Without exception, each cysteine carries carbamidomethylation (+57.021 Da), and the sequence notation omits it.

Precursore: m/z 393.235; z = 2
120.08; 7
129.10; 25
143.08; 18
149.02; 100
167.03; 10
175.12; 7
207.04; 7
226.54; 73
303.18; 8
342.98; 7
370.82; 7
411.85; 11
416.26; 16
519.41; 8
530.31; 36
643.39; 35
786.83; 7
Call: AALNLQR - tentative, 50% or AAINIQR - tentative, 50%
Mass alone cannot separate the I and L versions.
Neutral mass: 784.455 Da
Matched peaks (top candidate): y4 = 530.31, y5 = 643.39, b2 = 143.08, y3 = 416.26, y2 = 303.18, y1 = 175.12

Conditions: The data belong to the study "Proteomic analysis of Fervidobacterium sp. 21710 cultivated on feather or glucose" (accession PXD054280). Experimental condition: organism: Fervidobacterium sp; strain: DSM 21710; genome: CP126500. The digesting enzyme was trypsin. These spectra were measured on Orbitrap Exploris 480.